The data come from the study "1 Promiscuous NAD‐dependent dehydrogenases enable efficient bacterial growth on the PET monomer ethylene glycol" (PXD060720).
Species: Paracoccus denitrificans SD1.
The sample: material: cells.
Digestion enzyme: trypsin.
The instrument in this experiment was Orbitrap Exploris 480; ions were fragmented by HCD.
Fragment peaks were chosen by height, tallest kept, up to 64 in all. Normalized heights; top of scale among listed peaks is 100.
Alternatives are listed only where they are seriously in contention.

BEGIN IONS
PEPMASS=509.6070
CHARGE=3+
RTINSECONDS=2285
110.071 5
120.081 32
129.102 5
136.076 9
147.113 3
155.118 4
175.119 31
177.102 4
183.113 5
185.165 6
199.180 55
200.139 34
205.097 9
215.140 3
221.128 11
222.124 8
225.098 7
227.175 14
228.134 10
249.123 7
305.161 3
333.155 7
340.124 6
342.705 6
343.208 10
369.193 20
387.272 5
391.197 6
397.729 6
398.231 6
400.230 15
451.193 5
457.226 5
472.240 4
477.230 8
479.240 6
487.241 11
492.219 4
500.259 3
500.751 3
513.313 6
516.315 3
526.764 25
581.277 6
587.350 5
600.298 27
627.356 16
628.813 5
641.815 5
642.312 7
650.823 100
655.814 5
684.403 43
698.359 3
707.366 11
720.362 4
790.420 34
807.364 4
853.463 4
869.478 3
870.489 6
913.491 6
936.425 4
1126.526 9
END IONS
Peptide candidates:
1. LITFVTDRPGHDR 99%
Mods: none | Intensity explained: 50% | From protein: dTDP-glucose 4,6-dehydratase (Pden_2121, A1B3W9) | Position in protein: 278-290 | Measured neutral mass: 1525.799 Da | Stretches of unproven order: T6-D7, P9-D12
Peaks accounted for: 175.119 y_1; 581.277 y_5; 369.193 y_6++; 477.230 y_8++; 526.764 y_9++; 600.298 y_10++; 650.823 y_11++; 707.366 y_12++; 227.175 b_2; 936.425 y_8-NH3; 641.815 y_11-H2O++; 642.312 y_11-NH3++; 698.359 y_12-H2O++; 199.180 a_2; 215.140 IT internal; 221.128 TF-CO internal; 249.123 TF internal; 110.071 imm H; 120.081 imm F
Likely interfering peptide: FGQPAELVR/2 at m/z 508.78, with 205.097 b_2; 333.155 b_3; 387.272 y_3; 516.315 y_4; 587.350 y_5; 684.403 y_6; 869.478 y_8